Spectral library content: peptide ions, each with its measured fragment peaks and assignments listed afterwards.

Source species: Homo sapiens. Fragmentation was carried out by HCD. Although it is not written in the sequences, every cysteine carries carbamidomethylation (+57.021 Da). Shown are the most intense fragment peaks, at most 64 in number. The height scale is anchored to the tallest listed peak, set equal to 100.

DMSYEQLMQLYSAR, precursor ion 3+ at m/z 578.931
101.071 21 imm(Q)
102.055 11 imm(E)
104.053 42 imm(M)
110.071 13
115.086 6
120.081 37
129.065 9
129.102 16
130.065 7
133.127 9
136.075 62 imm(Y)
137.116 11
141.102 8
143.081 6
147.112 6
153.065 8
159.092 6
171.076 55
175.118 20 y1
185.164 6
197.128 7
201.123 12
219.079 71 a2
223.107 30 int. SY-CO
235.107 24
240.097 10 int. EQ-H2O
242.149 7 int. QL
246.155 7 y2
247.074 25 b2
248.629 6 y4²⁺
251.101 15 int. SY
256.165 9
258.108 13 int. EQ
260.105 11 int. MQ
272.174 6
293.112 9 int. YE
316.095 16 b3-H2O
316.162 6 y3-NH3
333.188 40 y3
334.104 10 b3
353.180 7
360.194 10 y6-H2O²⁺
373.189 7 int. QLM
380.145 11 int. SYE
421.170 12 int. YEQ
479.154 9 b4-H2O
496.250 100 y4
609.334 80 y5
611.352 12
621.282 6
626.207 8 b5
704.395 6
719.379 7 y6-H2O
720.366 23 y6-NH3
736.259 7 b6-H2O
737.392 91 y6
754.268 15 b6
803.373 17
849.340 9 b7-H2O
851.410 6 y7-NH3
867.345 20 b7
868.438 41 y7
981.521 21 y8
1109.563 9 y9
Match probability: 99%

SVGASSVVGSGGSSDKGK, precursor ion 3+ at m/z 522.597
114.092 8
117.066 3
129.066 4 int. GA
129.102 13 y1-H2O
143.118 9
145.061 3
147.113 5 y1
159.113 100 a2
171.077 3
171.112 4
175.119 3
185.165 3
187.108 22 b2
198.124 4
204.134 4 y2
216.098 4 int. GAS
223.065 4
226.118 44 b3-H2O
244.129 31 b3
256.129 6 int. SSV-H2O
267.109 6
274.140 3 int. SSV
275.207 9
285.120 9
297.156 3 b4-H2O
332.229 7 y3
335.174 2
344.685 5
345.178 7 int. ASSV
356.192 5
366.177 3
374.204 5 a5
384.186 9 b5-H2O
402.196 5 b5
414.162 5
415.148 5
440.212 3 y10²⁺
477.267 5
489.745 3 y11²⁺
502.275 3
534.288 3 y5
542.257 4
543.247 3
559.296 15
591.311 3
592.293 4
670.332 5
671.335 6
678.337 3 y7
687.356 8
688.362 38
689.350 32
690.338 5 y16²⁺
735.360 9 y8
788.399 4
801.447 8
802.435 5
822.397 7 y9
861.408 5 y10-H2O
875.433 7
879.415 36 y10
960.476 4 y11-H2O
978.485 25 y11
1077.546 3 y12
Match probability: 99%

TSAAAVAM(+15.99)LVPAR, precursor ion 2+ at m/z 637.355
110.275 5
120.082 5
129.104 6
134.429 5
164.049 6
164.446 6
242.114 20 b3-H2O
260.128 13 b3
284.013 9
294.955 16
343.212 100 y3
402.198 11 b5
407.266 19
407.317 20
427.551 9
442.285 13 y4
607.829 14
702.398 17 y6
709.439 39 y7-CH4SO
719.352 14 b8
773.434 63 y7
872.515 43 y8
943.552 22 y9
1085.622 15 y11
Match probability: 99%